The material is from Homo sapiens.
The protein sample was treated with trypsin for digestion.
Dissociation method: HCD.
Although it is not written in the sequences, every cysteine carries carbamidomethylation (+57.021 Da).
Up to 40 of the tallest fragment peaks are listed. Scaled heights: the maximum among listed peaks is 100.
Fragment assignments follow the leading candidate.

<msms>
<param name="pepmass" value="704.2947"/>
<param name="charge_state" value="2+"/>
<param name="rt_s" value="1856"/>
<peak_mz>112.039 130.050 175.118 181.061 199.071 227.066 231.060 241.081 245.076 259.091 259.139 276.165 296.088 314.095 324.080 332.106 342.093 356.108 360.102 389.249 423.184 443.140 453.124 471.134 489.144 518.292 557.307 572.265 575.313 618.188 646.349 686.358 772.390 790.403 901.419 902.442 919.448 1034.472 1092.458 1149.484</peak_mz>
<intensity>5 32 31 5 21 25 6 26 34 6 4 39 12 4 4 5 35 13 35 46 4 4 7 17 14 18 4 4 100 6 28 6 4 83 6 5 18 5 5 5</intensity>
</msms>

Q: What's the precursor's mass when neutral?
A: It is 1406.575 Da, since (m/z − 1.00728) × 2 gives that value.

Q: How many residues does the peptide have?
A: 13 residues in total.

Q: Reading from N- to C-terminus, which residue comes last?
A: Arginine, i.e. R.

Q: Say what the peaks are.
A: 575.313 y(5), 790.403 y(8), 389.249 y(3), 276.165 y(2), 360.102 internal-EDD, 342.093 internal-EDD-H2O, 245.076 internal-ED, 130.050 b(1), 175.118 y(1), 646.349 y(6), 241.081 b(2)-H2O, 227.066 internal-ED-H2O, 518.292 y(4), 919.448 y(9), 471.134 b(4)-H2O, 489.144 b(4), 356.108 b(3)-H2O, 259.091 b(2), 618.188 b(5), 231.060 internal-DD, 332.106 internal-DES, 1034.472 y(10), 259.139 y(2)-NH3, 557.307 y(5)-H2O, 314.095 internal-DES-H2O, 772.390 y(8)-H2O

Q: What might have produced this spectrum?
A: (ac)-SEDDESGAGELTR 99%

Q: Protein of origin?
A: DNA replication licensing factor MCM7 (MCM7, P33993), residues 309 to 321.